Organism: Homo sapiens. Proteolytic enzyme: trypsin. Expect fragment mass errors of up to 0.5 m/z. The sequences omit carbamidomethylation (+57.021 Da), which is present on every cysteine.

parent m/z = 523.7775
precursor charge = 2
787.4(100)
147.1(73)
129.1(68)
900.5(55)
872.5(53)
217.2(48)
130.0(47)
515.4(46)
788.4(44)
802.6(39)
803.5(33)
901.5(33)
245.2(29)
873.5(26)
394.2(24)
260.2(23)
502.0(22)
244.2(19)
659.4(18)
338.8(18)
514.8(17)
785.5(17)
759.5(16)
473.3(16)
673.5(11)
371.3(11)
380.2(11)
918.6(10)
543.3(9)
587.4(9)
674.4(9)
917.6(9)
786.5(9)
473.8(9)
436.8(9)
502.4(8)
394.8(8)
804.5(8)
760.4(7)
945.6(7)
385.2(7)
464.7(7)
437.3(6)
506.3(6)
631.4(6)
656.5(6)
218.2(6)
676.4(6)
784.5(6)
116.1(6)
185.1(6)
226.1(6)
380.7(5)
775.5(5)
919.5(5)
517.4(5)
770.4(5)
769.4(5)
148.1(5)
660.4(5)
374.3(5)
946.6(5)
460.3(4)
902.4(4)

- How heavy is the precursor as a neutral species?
  A neutral mass of 1045.540 Da follows from (m/z − 1.00728) × 2.

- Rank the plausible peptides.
  TE[Methyl]EREQIK (90%)

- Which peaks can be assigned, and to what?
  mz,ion
787.4,b6
147.1,y1
900.5,b7
217.2,a2
788.4,b6 M+1
802.6,y6
901.5,b7 M+1
245.2,b2
260.2,y2
659.4,b5
514.8,precursor-18^2
785.5,y6-17
759.5,a6
473.3,y7^2
673.5,y5
371.3,y3-17
786.5,y6-17 M+1
945.6,y7
631.4,a5
656.5,y5-17
784.5,y6-18
517.4,y4
770.4,b6-17
769.4,b6-18
660.4,b5 M+1
374.3,b3
946.6,y7 M+1

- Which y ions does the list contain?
  y1, y2, y4, y5, y6 and y7.

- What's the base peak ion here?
  The ion at m/z 787.4 is b6, corresponding to the first 6 residues (TEEREQ), charge 1+.

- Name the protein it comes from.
  Keratin, type II cytoskeletal 5 (KRT5, P13647), residues 166 to 173 (shared; other genes: 1).